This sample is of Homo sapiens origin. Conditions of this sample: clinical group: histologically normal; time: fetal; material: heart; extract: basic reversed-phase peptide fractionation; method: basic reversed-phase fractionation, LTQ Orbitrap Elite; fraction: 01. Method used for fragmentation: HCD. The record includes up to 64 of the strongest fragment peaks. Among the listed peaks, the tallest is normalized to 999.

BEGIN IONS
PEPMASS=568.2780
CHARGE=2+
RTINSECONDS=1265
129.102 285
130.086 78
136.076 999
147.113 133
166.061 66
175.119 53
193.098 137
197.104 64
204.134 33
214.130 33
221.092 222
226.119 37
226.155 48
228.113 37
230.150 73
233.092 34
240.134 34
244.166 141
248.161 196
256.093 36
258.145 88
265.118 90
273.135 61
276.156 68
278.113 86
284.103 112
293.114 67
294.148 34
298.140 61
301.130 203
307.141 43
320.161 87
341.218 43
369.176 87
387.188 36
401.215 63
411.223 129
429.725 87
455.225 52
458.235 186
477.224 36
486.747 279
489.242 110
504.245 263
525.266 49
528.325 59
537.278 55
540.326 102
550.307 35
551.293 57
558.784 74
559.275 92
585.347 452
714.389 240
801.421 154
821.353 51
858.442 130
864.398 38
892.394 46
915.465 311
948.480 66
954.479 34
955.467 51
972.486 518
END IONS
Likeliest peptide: YGGGSEGGRAPK
Reliability: 99%
Mods: none | Calculated mass: 1134.5418 Da | Error: -0.3 ppm | Bond coverage: 10 of 11 | Source protein: Heterogeneous nuclear ribonucleoprotein L (HNRNPL, P14866) | Position in protein: 48-59 | Taxon: Homo sapiens | Measured neutral mass: 1134.541 Da
Interpreted peaks: 129.102 is y1-H2O, 130.086 is y1-NH3, 136.076 is Y immonium, 147.113 is y1, 193.098 is a2, 214.130 is internal GR, 221.092 is b2, 226.155 is y2-H2O, 244.166 is y2, 278.113 is b3, 401.215 is y8²⁺, 429.725 is y9²⁺, 458.235 is y10²⁺, 486.747 is y11²⁺, 528.325 is y5, 559.275 is precursor-H2O²⁺, 585.347 is y6, 714.389 is y7, 801.421 is y8, 821.353 is b9, 858.442 is y9, 864.398 is a10, 892.394 is b10, 915.465 is y10, 954.479 is y11-H2O, 955.467 is y11-NH3, 972.486 is y11